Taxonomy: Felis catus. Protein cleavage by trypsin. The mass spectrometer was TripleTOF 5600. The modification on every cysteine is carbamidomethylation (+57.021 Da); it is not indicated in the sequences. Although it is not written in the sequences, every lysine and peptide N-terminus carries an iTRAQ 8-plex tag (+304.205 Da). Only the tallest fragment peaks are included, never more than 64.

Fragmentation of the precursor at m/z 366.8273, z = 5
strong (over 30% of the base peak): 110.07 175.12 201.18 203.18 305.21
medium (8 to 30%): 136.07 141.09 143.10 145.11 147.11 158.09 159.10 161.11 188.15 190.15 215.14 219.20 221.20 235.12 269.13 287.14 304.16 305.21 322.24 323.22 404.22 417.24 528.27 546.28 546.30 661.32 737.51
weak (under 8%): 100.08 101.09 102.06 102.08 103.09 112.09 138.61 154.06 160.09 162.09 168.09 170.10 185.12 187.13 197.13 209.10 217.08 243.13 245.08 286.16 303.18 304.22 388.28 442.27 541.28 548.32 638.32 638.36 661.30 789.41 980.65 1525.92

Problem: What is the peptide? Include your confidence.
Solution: KKDELER (prob. 99%)

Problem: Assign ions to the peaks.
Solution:
305.21 → intact tag
175.12 → y(1)+
304.16 → y(2)+
417.24 → y(3)+
661.32 → y(5)+
528.27 → y(4)-H2O+
546.28 → y(4)+
158.09 → y(1)-NH3+
737.51 → b(1)+
287.14 → y(2)-NH3+
286.16 → y(2)-H2O+
112.09 → Imm-R-NH3
102.06 → Imm-E

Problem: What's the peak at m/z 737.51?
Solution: Identity of m/z 737.51: b(1)+ - the first residue (K), charge 1+.

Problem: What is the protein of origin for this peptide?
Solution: Small ribosomal subunit protein uS7 (RPS5, A0ABI8APY7), residues 302 to 308.

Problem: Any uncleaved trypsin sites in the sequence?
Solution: missed=2; after K1 and K2.